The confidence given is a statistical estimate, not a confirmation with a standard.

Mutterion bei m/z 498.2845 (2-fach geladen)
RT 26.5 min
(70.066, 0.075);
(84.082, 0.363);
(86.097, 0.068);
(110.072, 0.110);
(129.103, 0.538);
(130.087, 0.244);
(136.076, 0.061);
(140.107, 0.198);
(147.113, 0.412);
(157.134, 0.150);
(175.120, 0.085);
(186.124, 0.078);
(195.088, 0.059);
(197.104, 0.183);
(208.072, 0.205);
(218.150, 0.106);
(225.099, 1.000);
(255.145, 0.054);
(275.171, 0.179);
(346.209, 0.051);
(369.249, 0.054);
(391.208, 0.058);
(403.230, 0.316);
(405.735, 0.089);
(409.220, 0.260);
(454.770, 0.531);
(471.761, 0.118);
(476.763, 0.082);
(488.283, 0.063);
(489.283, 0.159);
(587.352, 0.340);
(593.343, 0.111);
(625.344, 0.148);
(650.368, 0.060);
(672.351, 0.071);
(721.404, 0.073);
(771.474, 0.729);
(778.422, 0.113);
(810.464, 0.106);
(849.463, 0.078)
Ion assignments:
- b(2), 225.099
- y(7), 771.474
- y(1)-H2O, 129.103
- y(8)^2, 454.770
- y(1), 147.113
- imm K-NH3, 84.082
- y(6), 587.352
- y(5), 403.230
- b(3), 409.220
- y(1)-NH3, 130.087
- a(2), 197.104
- y(3), 275.171
- precursor-H2O^2, 489.283
- b(7), 778.422
- b(4), 593.343
- imm H, 110.072
- y(2), 218.150
- b(8), 849.463
- b(6), 721.404
- b(5), 650.368
- b(3)-H2O, 391.208
- int(K[Propionyl]K[Propionyl]), 369.249
- y(4), 346.209
Candidates, best first:
1. SHK[Propionyl]K[Propionyl]GAGAK [fairly confident]
PTMs: propionylation on K3 and propionylation on K4
Error: -1.5 ppm
Explained intensity: 78%
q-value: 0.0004
Source protein: Histone H1.10 (H1-10, Q92522)
Position in protein: 171-179
Protein's organism: Homo sapiens

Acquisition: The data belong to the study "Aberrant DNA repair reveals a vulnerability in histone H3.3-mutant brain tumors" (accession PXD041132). Organism of origin: Homo sapiens. Sample conditions: strain: U2OS; material: cells (histone gel bands from total extract). The proteins underwent trypsin digestion. Note that the data were acquired on Q Exactive HF with HCD fragmentation.